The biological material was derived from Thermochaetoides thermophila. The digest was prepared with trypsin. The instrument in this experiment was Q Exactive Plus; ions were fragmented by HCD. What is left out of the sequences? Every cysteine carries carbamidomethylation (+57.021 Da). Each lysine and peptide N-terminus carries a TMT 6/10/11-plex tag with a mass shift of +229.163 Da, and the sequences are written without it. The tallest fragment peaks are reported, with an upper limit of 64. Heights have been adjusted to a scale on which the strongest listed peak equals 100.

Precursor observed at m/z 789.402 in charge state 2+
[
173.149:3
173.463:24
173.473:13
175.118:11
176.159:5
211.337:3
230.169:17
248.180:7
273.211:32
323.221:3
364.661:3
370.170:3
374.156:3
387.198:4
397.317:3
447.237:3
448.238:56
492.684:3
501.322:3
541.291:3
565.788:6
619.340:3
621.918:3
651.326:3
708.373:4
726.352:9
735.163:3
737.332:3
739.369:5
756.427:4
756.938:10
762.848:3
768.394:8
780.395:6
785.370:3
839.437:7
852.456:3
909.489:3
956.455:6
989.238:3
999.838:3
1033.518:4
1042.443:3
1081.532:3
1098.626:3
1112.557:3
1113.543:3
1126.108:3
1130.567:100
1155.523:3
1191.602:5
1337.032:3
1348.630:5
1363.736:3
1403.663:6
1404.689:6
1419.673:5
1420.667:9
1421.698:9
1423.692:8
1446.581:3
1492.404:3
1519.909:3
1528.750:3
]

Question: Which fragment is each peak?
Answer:
175.118	y1
230.169	cleaved tag
370.170	y3-NH3
387.198	y3
448.238	b1
565.788	y11++
651.326	y6-H2O
726.352	y7
739.369	b4
780.395	p-H2O++
839.437	y8
852.456	b5
1033.518	y10
1112.557	y11-H2O
1113.543	y11-NH3
1130.567	y11
1191.602	b9

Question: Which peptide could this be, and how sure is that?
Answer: W(+31.99)PGHLGGPQPDR (0.90)

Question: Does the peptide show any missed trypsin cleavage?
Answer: Count: 0.

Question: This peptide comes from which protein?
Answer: D-isomer specific 2-hydroxyacid dehydrogenase NAD-binding domain-containing protein (CTHT_0064520, G0SEP8, Chaetomium thermophilum), residues 127 to 138.